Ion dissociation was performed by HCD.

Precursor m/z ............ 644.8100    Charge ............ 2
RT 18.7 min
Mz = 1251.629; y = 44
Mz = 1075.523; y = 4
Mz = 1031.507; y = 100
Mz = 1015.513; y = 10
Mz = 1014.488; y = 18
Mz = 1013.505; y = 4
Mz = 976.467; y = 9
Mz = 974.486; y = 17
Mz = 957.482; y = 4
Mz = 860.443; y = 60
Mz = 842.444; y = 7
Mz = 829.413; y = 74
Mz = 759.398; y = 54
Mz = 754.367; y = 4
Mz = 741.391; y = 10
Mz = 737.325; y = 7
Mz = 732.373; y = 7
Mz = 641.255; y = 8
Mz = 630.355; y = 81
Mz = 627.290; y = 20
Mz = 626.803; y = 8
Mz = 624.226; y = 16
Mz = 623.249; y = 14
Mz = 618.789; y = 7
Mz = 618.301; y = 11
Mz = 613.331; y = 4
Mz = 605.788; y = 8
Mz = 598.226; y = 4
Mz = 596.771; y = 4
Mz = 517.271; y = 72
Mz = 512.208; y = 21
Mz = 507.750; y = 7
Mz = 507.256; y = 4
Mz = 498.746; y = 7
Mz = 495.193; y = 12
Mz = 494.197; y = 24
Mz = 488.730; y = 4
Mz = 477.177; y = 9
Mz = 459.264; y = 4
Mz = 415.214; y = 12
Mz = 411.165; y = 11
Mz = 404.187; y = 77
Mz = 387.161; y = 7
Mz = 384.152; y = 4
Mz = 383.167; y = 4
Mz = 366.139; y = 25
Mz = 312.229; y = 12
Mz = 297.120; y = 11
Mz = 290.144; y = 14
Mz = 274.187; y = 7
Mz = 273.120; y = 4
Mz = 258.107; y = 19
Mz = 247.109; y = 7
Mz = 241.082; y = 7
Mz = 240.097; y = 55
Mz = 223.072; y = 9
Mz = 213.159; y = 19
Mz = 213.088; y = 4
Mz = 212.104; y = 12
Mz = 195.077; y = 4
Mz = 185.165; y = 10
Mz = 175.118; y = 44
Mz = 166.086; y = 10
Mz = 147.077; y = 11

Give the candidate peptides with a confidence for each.
EQGNTELINDR
Probability correct: 0.99

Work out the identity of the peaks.
y1 (175.118) | y2 (290.144) | y3 (404.187) | y4 (517.271) | y5 (630.355) | y6 (759.398) | y7 (860.443) | y8 (974.486) | y9 (1031.507) | b2 (258.107) | y2-NH3 (273.120) | y3-NH3 (387.161) | y5-NH3 (613.331) | y6-H2O (741.391) | y9-H2O (1013.505) | y9-NH3 (1014.488) | y9-H2O^2+ (507.256) | y9-NH3^2+ (507.750) | b2-H2O (240.097) | b2-NH3 (241.082) | b3-H2O (297.120) | b4-H2O (411.165) | b5-H2O (512.208) | b6-H2O (641.255)

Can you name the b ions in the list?
b2.